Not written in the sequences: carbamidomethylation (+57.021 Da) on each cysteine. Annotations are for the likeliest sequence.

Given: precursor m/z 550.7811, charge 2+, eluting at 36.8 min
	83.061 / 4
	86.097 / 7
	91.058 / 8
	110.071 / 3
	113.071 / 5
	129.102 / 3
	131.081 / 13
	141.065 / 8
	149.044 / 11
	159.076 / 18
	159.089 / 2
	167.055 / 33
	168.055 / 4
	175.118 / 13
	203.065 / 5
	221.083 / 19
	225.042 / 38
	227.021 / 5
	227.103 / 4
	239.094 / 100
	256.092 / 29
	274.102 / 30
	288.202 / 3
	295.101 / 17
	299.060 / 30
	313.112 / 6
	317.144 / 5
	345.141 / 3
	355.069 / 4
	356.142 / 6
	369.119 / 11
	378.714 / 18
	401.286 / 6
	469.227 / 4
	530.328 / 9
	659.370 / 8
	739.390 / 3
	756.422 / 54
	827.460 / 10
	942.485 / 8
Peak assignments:
175.118,y1
288.202,y2
401.286,y3
530.328,y4
659.370,y5
756.422,y6
378.714,y6²⁺
827.460,y7
942.485,y8
159.076,b2
274.102,b3
345.141,b4
739.390,y6-NH3
141.065,b2-H2O
256.092,b3-H2O
131.081,a2
317.144,a4
203.065,int SD
227.103,int PE
356.142,int PEE
469.227,int PEEI
86.097,Imm-L/I
Top hit: ASDAPEEILR
Chance of being right: 0.99
Modified residues: none | Formula: C46H77N13O18 | Calculated monoisotopic mass: 1099.5510 Da | Error: -3.0 ppm | Explained intensity: 47% | Bonds covered: 8 of 9 | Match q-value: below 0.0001 | Protein's organism: Nitrospira moscoviensis | Observed mass: 1099.548 Da | Order taken from the database: A1-S2

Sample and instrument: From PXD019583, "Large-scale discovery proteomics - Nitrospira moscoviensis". The sample was prepared from Nitrospira moscoviensis. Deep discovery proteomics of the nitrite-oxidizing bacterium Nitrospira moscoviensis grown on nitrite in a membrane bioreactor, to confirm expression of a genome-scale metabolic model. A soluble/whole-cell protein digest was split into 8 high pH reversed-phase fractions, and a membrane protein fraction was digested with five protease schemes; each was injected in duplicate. enzyme=trypsin. The data come from Q Exactive.